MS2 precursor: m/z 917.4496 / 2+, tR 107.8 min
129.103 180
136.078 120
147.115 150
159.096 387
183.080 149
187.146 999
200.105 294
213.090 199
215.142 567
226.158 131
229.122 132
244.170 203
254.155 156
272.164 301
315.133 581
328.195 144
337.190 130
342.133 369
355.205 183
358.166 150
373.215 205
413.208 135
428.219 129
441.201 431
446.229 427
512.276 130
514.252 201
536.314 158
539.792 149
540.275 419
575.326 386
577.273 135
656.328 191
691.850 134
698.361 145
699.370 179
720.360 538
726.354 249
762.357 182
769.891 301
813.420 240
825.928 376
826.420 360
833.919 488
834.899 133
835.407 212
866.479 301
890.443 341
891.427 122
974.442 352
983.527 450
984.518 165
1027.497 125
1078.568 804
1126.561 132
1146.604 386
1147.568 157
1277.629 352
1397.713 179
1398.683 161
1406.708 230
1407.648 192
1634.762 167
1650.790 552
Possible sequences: {"AQDLEMYGINYFEIK": "firm, 99%"}
Mods: none | Molecular formula: C84H124N18O26S | Share of listed intensity explained: 22% | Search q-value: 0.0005 | Neutral mass: 1832.885 Da
Ion assignments: 129.103: y1-18 | 136.078: Imm-Y | 147.115: y1 | 183.080: b2-17 | 200.105: b2 | 315.133: b3 | 428.219: b4 | 536.314: y4 | 699.370: y5 | 813.420: y6 | 983.527: y8 | 1146.604: y9 | 1277.629: y10 | 1406.708: y11 | 1634.762: y13

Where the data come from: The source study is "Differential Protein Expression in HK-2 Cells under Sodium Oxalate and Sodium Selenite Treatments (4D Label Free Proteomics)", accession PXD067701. This one is from Homo sapiens. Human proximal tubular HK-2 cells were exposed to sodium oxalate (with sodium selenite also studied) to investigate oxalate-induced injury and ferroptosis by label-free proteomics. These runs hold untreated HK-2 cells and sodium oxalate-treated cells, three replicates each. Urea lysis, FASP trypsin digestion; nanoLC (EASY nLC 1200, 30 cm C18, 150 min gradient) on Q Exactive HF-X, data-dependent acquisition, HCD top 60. Sample details: strain: HK-2; material: cells. enzyme=trypsin. The method of fragmentation was HCD.